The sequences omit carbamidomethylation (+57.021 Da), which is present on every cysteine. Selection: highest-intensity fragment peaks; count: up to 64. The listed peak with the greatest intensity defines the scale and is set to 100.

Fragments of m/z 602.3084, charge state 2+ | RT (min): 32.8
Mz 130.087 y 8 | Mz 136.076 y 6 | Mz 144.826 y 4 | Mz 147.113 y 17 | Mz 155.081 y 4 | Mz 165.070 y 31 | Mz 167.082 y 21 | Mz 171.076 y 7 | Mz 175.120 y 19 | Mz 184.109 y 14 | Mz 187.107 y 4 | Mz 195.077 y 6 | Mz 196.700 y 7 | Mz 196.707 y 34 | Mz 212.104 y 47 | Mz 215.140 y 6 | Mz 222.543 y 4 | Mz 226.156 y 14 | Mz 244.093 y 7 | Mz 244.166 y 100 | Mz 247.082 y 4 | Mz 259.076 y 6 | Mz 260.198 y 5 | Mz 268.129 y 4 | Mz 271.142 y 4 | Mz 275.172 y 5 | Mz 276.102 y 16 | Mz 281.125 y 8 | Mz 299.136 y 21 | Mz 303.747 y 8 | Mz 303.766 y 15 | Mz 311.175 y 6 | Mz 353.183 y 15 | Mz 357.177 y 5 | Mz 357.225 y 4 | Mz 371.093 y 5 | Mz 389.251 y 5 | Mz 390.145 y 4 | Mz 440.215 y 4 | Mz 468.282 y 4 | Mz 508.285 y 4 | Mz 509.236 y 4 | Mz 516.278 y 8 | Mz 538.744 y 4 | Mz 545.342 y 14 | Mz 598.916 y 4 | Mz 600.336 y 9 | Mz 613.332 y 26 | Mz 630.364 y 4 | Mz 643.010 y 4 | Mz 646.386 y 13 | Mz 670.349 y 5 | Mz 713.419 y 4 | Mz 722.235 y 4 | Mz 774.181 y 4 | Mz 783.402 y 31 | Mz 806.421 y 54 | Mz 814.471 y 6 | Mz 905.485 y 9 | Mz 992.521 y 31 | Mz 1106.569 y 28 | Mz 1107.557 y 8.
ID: PNSVCTGVLTR (0.90)
Molecular formula: C49H86N16O17S | Mass error: -4.6 ppm | Intensity explained: 35% | Taxon: Equus caballus | Order not fixed by the main ion series: G7-V8, L9-T10
Annotated peaks:
Mz 130.087 y 8 id ? | Mz 136.076 y 6 id ? | Mz 144.826 y 4 id ? | Mz 147.113 y 17 id ? | Mz 155.081 y 4 id ? | Mz 165.070 y 31 id ? | Mz 167.082 y 21 id ? | Mz 171.076 y 7 id ? | Mz 175.120 y 19 id y1 | Mz 184.109 y 14 id a2 | Mz 187.107 y 4 id ? | Mz 195.077 y 6 id b2-NH3 | Mz 196.700 y 7 id ? | Mz 196.707 y 34 id ? | Mz 212.104 y 47 id b2 | Mz 215.140 y 6 id ? | Mz 222.543 y 4 id ? | Mz 226.156 y 14 id ? | Mz 244.093 y 7 id ? | Mz 244.166 y 100 id ? | Mz 247.082 y 4 id ? | Mz 259.076 y 6 id ? | Mz 260.198 y 5 id ? | Mz 268.129 y 4 id ? | Mz 271.142 y 4 id a3 | Mz 275.172 y 5 id ? | Mz 276.102 y 16 id ? | Mz 281.125 y 8 id b3-H2O | Mz 299.136 y 21 id b3 | Mz 303.747 y 8 id ? | Mz 303.766 y 15 id ? | Mz 311.175 y 6 id ? | Mz 353.183 y 15 id ? | Mz 357.177 y 5 id ? | Mz 357.225 y 4 id ? | Mz 371.093 y 5 id ? | Mz 389.251 y 5 id y3 | Mz 390.145 y 4 id ? | Mz 440.215 y 4 id ? | Mz 468.282 y 4 id ? | Mz 508.285 y 4 id ? | Mz 509.236 y 4 id ? | Mz 516.278 y 8 id ? | Mz 538.744 y 4 id ? | Mz 545.342 y 14 id y5 | Mz 598.916 y 4 id ? | Mz 600.336 y 9 id ? | Mz 613.332 y 26 id ? | Mz 630.364 y 4 id ? | Mz 643.010 y 4 id ? | Mz 646.386 y 13 id y6 | Mz 670.349 y 5 id ? | Mz 713.419 y 4 id ? | Mz 722.235 y 4 id ? | Mz 774.181 y 4 id ? | Mz 783.402 y 31 id ? | Mz 806.421 y 54 id y7 | Mz 814.471 y 6 id ? | Mz 905.485 y 9 id y8 | Mz 992.521 y 31 id y9 | Mz 1106.569 y 28 id y10 | Mz 1107.557 y 8 id ?.

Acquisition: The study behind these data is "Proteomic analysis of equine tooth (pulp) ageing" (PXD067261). Organism: Equus caballus. Label-free proteomics of horse cheek tooth dental pulp to characterise protein changes with ageing and dental disease. Teeth came from mature adult, old healthy and diseased (apical infection) horses, with old healthy teeth as age-matched controls for disease. Recorded for this sample: material: dental pulp of cheek tooth; extract: guanidine hydrochloride extract. Digestion protease: trypsin. Acquisition instrument: Q Exactive HF.